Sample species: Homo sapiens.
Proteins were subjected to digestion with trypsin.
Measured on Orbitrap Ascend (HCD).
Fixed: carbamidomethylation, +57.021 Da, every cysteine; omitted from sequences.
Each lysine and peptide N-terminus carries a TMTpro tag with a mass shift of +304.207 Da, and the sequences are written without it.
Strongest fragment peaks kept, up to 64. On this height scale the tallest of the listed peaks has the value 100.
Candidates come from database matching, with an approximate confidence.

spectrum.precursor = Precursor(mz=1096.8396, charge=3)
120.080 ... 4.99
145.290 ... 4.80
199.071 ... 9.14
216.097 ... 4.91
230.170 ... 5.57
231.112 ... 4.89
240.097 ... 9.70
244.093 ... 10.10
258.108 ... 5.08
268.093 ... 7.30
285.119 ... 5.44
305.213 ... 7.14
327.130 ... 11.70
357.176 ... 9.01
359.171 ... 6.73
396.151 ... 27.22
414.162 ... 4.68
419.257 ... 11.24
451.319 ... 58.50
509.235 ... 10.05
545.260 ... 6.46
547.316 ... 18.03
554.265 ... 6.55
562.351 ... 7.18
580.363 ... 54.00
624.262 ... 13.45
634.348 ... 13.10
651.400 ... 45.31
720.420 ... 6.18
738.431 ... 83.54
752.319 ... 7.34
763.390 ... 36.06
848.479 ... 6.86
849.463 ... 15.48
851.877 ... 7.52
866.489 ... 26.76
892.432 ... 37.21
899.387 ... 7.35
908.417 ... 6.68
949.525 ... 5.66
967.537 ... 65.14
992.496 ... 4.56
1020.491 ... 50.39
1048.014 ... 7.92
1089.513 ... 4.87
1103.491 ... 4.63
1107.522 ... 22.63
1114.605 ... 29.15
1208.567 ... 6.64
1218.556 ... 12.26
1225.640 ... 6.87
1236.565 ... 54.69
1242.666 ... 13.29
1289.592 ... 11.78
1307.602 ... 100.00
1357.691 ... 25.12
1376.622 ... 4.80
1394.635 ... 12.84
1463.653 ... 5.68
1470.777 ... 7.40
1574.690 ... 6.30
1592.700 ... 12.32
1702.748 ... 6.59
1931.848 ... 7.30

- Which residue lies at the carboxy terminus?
  K (lysine).

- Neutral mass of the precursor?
  Taking the proton mass 1.00728 off the m/z and then multiplying by 3 gives 3287.497 Da.

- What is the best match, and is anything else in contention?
  NQSEEQSEASS(ph)EQLDQFTQSAEK - probable; else NQSEEQSEAS(ph)SEQLDQFTQSAEK - unlikely
The peaks do not settle the modification site.

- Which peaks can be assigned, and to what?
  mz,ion
120.080,Imm-F
216.097,QS internal
240.097,EQ-H2O internal
244.093,DQ internal
258.108,EQ internal
305.213,whole tag
357.176,QLD internal
419.257,b1
451.319,y1
547.316,b2
562.351,y2-H2O
580.363,y2
634.348,b3
651.400,y3
720.420,y4-H2O
738.431,y4
763.390,b4
848.479,y5-H2O
849.463,y5-NH3
866.489,y5
892.432,b5
949.525,y6-H2O
967.537,y6
992.496,a6
1020.491,b6
1089.513,b7-H2O
1107.522,b7
1114.605,y7
1208.567,a8
1218.556,b8-H2O
1225.640,y8-NH3
1236.565,b8
1242.666,y8
1289.592,b9-H2O
1307.602,b9
1357.691,y9
1376.622,b10-H2O
1394.635,b10
1463.653,b11-H3PO4
1470.777,y10
1592.700,b12-H3PO4

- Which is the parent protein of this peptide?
  Soluble lamin-associated protein of 75 kDa (FAM169A, Q9Y6X4), residues 609 to 631.

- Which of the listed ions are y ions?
  y1, y2, y3, y4, y5, y6, y7, y8, y9 and y10.

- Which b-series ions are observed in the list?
  b1, b2, b3, b4, b5, b6, b7, b8, b9 and b10.

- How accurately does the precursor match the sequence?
  A theoretical m/z of 1096.8394 puts the error at +0.2 ppm.